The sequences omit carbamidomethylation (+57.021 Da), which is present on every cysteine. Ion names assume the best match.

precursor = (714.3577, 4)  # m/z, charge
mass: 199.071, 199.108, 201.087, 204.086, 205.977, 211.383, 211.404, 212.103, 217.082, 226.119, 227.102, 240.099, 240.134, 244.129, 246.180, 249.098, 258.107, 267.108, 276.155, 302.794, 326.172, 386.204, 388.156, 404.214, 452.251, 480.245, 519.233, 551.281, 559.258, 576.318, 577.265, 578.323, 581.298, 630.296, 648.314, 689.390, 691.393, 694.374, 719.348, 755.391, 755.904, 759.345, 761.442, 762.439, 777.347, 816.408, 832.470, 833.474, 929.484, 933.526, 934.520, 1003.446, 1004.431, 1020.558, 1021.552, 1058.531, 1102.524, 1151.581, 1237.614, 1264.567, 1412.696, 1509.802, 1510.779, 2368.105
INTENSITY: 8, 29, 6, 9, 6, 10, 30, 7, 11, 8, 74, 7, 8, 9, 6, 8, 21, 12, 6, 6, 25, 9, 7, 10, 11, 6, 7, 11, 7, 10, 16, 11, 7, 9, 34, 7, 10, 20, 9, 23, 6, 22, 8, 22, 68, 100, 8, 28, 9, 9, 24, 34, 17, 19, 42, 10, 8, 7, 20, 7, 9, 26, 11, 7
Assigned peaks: y2 +EK (276.155), y3 +Q (404.214), y4 +D (519.233), y6 +SL (719.348), y7 +P (816.408), y8 +I (929.484), y9 +E (1058.531), y13 (1509.802), y13(2+) (755.391), b2 +EH (267.108), b6 (577.265), b7 +A (648.314), b8 +E (777.347), b10 +PE (1003.446), b11 +V (1102.524), y3-H2O (386.204), b2-H2O (249.098), b6-H2O (559.258), b7-H2O (630.296), b8-H2O (759.345), internal EP-CO (199.108), internal AE (201.087), internal GPG (212.103), internal ATA-H2O (226.119), internal EP (227.102), internal QE-H2O (240.099), internal ATA (244.129), internal QE (258.107), internal PEV (326.172), internal PPEK (452.251), internal PGVAEP (551.281), internal PPEKEI (694.374)
Match: EHGPGVAEPEVATAPPEKEIPSLDQEK (prob. 99%)
Mods: none | Bonds covered: 14 of 26 | Protein's organism: Homo sapiens | Precursor neutral mass: 2853.402 Da | Stretches of unproven order: E1-H2, G3-V6, P9-E10, A12-A14, P15-K18, S22-L23, E26-K27

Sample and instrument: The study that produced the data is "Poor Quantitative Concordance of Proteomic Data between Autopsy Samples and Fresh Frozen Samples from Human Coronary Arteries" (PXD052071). The sample material stems from Homo sapiens. The sample: material: left anterior descending coronary artery, distal segment. Proteins were subjected to digestion with trypsin. Recorded with HCD fragmentation (instrument: Q Exactive HF).